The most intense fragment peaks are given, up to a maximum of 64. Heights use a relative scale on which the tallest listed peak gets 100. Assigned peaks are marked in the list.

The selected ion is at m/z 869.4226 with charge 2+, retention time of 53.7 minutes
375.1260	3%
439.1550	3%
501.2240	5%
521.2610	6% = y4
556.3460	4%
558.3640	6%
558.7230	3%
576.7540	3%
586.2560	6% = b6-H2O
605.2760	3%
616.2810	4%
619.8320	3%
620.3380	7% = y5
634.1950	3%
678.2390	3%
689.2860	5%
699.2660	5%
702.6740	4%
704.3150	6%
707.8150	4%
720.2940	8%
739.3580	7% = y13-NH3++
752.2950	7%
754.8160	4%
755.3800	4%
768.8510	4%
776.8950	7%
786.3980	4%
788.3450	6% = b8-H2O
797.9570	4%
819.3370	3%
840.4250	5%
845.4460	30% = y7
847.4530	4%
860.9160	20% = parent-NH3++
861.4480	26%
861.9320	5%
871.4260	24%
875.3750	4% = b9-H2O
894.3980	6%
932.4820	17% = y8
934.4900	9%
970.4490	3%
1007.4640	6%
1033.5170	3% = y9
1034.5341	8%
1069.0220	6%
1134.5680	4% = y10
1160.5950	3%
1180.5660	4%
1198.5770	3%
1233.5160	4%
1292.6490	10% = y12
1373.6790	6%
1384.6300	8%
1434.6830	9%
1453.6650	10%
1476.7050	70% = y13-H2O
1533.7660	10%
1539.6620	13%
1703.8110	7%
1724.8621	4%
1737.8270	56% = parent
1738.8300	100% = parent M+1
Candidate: VSGW[Oxidation]GTTTSPQVNYPK
Certainty: very weak
Neutral mass: 1736.831 Da

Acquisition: The sample comes from Homo sapiens. Experimental condition: material: esophageal biopsy. The protein sample was treated with trypsin for digestion. MS instrument: timsTOF Pro 2.